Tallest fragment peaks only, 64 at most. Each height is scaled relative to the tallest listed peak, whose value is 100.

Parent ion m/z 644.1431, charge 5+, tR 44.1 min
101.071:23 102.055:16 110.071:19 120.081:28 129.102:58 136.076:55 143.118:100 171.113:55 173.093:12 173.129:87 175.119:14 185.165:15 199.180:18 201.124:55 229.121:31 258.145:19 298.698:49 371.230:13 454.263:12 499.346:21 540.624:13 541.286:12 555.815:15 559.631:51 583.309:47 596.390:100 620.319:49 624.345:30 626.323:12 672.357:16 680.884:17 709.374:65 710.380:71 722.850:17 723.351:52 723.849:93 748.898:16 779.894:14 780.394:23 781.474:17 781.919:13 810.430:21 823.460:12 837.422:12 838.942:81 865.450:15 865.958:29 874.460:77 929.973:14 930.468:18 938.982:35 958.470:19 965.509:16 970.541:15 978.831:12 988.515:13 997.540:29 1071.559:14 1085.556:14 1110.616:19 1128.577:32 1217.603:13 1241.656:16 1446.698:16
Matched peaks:
m/z 175.119: y1 +R
m/z 596.390: y5
m/z 298.698: y5++
m/z 781.474: y7 +GQ
m/z 997.540: y9 +SE
m/z 1110.616: y10 +L
m/z 555.815: y10++
m/z 624.345: y11++ +H
m/z 680.884: y12++ +L
m/z 454.263: y12+++
m/z 781.919: y14++ +SD
m/z 810.430: y15++ +G
m/z 540.624: y15+++
m/z 838.942: y16++ +G
m/z 559.631: y16+++
m/z 874.460: y17++ +A
m/z 583.309: y17+++
m/z 938.982: y18++ +E
m/z 626.323: y18+++
m/z 988.515: y19++ +V
m/z 171.113: b2 +AV
m/z 837.422: b7
m/z 965.509: b8 +K
m/z 1128.577: b9 +Y
m/z 1241.656: b10 +L
m/z 865.450: y17-H2O++
m/z 929.973: y18-H2O++
m/z 930.468: y18-NH3++
m/z 143.118: a2
m/z 229.121: internal ID
m/z 101.071: imm. Q
m/z 102.055: imm. E
m/z 110.071: imm. H
m/z 120.081: imm. F
m/z 136.076: imm. Y
m/z 865.958: y17-H2O++ 13C
Rank 1: AVIDQYFKYLVEAGGSDLHLSEGQPPKVR - near certain
Molecular formula: C146H226N38O44 | Theoretical neutral mass: 3215.6615 Da | Precursor error: +5.5 ppm | Backbone bonds with an ion: 17 of 28 | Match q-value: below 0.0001 | Protein match: Twitching motility protein (Amuc_0166, B2ULW6) | Organism: Akkermansia muciniphila | Residues whose order the peaks leave open: A1-V2, I3-F7, S16-D17, S21-E22, G23-Q24, P25-V28
Likely co-fragmented peptide: TVGLLPMMDFIPNHVSR/3 at m/z 643.00, with b2 201.124, b3 258.145, b4 371.230, y6 709.374, b9 958.470

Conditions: The origin of the sample is Akkermansia muciniphila ATCC BAA-835. Sample details: strain: MucT (ATCC BAA-835); material: cells; medium: basal medium; treatment: vehicle control; time: 12 h. The digest was prepared with trypsin. Acquired on Orbitrap Exploris 480 with HCD.